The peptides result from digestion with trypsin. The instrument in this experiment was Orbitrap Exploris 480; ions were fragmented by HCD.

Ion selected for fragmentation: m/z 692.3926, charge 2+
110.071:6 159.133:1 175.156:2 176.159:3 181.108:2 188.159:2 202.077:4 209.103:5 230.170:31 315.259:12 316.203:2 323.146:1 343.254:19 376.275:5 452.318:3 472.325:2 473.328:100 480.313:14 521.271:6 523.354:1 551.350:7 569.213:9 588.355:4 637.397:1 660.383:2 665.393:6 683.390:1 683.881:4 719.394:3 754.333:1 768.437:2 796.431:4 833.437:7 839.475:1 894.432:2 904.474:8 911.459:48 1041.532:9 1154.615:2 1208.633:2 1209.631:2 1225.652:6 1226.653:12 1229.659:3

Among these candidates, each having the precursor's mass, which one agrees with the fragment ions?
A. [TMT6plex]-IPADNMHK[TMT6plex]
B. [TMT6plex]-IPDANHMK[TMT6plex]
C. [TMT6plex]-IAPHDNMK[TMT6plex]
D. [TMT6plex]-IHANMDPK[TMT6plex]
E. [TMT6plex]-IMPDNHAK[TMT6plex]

Candidate D, [TMT6plex]-IHANMDPK[TMT6plex]. Matched b and y fragment ions: 4 for A, 4 for B, 4 for C, 14 for D and 4 for E.

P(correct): 99%
What each peak is: 376.28 y1+, 473.33 y2+, 588.36 y3+, 719.39 y4+, 833.44 y5+, 904.47 y6+, 1041.53 y7+, 521.27 y7++, 343.25 b1+, 480.31 b2+, 551.35 b3+, 665.39 b4+, 796.43 b5+, 911.46 b6+, 894.43 b6-NH3+, 315.26 a1+, 452.32 a2+, 523.35 a3+, 637.40 a4+, 768.44 a5+, 683.39 p-H2O++, 683.88 p-NH3++, 181.11 internal HA-CO, 209.10 internal HA, 323.15 internal HAN, 110.07 imm(H), 230.17 cleaved tag